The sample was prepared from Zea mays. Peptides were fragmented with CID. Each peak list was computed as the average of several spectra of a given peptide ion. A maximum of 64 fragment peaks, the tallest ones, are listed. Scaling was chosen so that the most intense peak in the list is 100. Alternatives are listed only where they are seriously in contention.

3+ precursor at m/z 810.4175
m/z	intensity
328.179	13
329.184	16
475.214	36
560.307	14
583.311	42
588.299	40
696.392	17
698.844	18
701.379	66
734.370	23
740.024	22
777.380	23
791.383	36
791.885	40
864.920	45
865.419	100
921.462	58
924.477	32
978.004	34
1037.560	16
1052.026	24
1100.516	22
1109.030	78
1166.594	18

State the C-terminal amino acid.
K, lysine.

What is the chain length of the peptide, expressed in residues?
Residue count: 21.

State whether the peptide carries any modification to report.
Yep: oxidation on M4.

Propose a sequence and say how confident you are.
- VIDM[+15.9949]LLFNATEELNNIVEHAK (confident)

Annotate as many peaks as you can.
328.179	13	b3
329.184	16	?
475.214	36	b4
560.307	14	a5
583.311	42	y5
588.299	40	b5
696.392	17	y6
698.844	18	y12^2
701.379	66	b6
734.370	23	y13^2
740.024	22	?
777.380	23	y20^3
791.383	36	y14^2
791.885	40	y14^2 13C
864.920	45	y15^2
865.419	100	?
921.462	58	y16^2
924.477	32	y8
978.004	34	y17^2
1037.560	16	y9
1052.026	24	?
1100.516	22	y19-17^2
1109.030	78	y19^2
1166.594	18	y10